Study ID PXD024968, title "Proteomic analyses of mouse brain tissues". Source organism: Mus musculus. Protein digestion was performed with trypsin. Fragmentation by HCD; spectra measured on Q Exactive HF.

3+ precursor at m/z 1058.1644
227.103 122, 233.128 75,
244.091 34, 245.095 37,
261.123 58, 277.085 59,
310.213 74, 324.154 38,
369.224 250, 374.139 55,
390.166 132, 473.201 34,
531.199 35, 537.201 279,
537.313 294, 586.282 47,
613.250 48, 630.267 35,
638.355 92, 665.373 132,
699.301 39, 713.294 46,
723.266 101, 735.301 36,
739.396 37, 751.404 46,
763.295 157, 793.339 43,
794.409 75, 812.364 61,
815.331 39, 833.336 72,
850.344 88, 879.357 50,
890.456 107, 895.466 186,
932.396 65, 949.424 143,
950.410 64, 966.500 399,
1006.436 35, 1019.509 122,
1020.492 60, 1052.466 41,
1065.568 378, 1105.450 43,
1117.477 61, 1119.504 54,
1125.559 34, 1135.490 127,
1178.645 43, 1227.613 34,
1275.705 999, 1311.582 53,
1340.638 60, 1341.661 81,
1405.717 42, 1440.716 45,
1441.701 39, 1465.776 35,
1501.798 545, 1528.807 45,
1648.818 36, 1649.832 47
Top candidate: VSAENEYGVGEPYEM[Oxidation]PEPIVATEQPAPPR
Estimated confidence: very high
Competing matches: nothing close
PTMs: oxidation on M15 | Molecular formula: C139H210N34O49S | Theoretical neutral mass: 3171.4707 Da | Precursor mass error: +0.2 ppm | Cleavages seen: 16 of 28 | Organism: Mus musculus | Residues whose order the peaks leave open: V1-E6, G8-V9, P12-E14, P16-E17, P25-A26, P27-R29
Ion assignments: 1275.705: y12; 1501.798: y14; 966.500: y9; 1065.568: y10; 537.313: y5; 537.201: int PYEM[Oxidation]; 369.224: y3; 895.466: y8; 763.295: int PYEM[Oxidation]PE; 949.424: b9; 665.373: y6; 390.166: int EPY; 1135.490: b11; 1019.509: y18 2+; 227.103: int EP; 638.355: y12 2+; 794.409: y7; 233.128: int PY-CO; 310.213: int PIV; 833.336: b8-NH3; 932.396: b9-NH3; 1117.477: b11-H2O; 277.085: int EM[Oxidation]; 261.123: int PY; 374.139: int EM[Oxidation]P; 613.250: b6-NH3; 1649.832: y15 M+1; 751.404: y14 2+; 793.339: b7; 1178.645: y11; 324.154: int PEP; 245.095: int M[Oxidation]P; 1648.818: y15; 1006.436: b10; 630.267: b6; 244.091: int EN